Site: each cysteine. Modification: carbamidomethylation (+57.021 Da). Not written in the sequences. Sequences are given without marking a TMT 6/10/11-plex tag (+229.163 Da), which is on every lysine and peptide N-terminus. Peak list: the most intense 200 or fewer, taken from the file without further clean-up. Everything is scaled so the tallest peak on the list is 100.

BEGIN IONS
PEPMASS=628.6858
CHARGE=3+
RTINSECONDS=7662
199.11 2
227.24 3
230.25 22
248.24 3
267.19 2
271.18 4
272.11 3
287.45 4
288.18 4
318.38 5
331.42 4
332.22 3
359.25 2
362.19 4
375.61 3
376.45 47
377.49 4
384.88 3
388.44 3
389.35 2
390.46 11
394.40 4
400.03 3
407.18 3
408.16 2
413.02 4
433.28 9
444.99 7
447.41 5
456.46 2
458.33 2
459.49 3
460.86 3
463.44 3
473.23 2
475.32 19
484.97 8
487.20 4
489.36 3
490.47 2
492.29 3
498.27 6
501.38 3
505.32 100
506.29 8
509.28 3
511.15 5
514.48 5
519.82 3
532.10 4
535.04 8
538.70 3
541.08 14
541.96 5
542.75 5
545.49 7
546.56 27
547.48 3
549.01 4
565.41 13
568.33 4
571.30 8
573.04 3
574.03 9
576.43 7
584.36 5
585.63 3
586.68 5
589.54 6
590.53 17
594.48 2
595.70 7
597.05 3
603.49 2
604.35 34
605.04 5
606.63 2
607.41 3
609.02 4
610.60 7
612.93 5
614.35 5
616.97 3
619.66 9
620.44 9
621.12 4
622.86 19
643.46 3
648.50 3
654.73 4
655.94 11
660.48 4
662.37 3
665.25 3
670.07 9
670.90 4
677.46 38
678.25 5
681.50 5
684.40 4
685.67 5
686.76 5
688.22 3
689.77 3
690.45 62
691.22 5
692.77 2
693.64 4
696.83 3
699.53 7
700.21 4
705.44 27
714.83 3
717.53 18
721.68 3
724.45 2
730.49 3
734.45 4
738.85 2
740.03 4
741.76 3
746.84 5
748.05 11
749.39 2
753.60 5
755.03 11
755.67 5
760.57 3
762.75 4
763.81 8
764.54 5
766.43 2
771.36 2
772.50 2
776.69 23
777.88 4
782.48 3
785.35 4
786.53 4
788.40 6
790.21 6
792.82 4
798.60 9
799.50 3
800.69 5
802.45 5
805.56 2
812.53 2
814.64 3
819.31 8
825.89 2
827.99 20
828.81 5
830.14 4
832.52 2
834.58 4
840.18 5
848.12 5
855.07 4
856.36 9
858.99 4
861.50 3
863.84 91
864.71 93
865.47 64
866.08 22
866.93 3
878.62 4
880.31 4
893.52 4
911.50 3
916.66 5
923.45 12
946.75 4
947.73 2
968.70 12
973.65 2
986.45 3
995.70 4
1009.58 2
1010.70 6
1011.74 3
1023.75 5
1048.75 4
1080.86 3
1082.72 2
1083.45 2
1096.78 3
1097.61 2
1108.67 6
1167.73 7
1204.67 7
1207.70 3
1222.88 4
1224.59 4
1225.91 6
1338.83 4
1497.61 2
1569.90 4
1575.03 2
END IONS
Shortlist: not identified
Observed mass: 1883.036 Da

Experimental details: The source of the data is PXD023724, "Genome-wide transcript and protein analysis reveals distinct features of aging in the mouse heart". Sample organism: Mus musculus. Recorded for this sample: strain: Diversity Outbred; material: heart; mixed in run: 10 mice of ages 6, 12 and 18 months, both sexes. Digest: trypsin. The fragmentation method was CID, and the measurements were made on Orbitrap Fusion. Low-resolution MS/MS; allow 0.5 m/z on fragment masses.